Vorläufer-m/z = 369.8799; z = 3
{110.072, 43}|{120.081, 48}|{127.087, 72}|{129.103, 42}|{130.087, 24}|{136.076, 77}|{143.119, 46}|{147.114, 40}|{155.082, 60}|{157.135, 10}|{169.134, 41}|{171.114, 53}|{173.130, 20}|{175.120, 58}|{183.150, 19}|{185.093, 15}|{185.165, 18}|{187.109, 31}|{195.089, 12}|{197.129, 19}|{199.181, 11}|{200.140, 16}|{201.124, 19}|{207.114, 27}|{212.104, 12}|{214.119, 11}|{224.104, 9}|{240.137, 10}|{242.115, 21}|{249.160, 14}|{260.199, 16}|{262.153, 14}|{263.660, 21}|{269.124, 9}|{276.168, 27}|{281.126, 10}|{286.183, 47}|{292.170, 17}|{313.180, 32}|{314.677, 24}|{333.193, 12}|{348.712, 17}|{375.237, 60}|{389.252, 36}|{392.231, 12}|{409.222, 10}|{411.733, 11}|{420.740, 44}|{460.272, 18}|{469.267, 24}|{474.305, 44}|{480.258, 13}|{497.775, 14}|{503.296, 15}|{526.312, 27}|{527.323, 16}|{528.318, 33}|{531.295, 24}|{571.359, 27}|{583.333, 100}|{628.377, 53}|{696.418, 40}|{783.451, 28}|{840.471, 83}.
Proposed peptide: IGPGSLGHITR
Match confidence: 70%
Could also be: LGPGSLGHITR (prob. 30%)
Leucine and isoleucine cannot be told apart here.
Measured neutral mass: 1106.618 Da
Peak annotations (first sequence):
- y1, 175.120
- y2, 276.168
- y3, 389.252
- y4, 526.312
- y4 2+, 263.660
- y5, 583.333
- y5 2+, 292.170
- y6, 696.418
- y6 2+, 348.712
- y7, 783.451
- y7 2+, 392.231
- y8, 840.471
- y8 2+, 420.740
- y9 2+, 469.267
- y9 3+, 313.180
- y10 2+, 497.775
- b2, 171.114
- y8-H2O 2+, 411.733
- a2, 143.119
- internal GPG, 212.104
- internal PGS-H2O, 224.104
- internal PGS, 242.115
- internal GHIT, 409.222
- immonium H, 110.072

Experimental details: Digestion was done with trypsin. Which fragmentation method? HCD.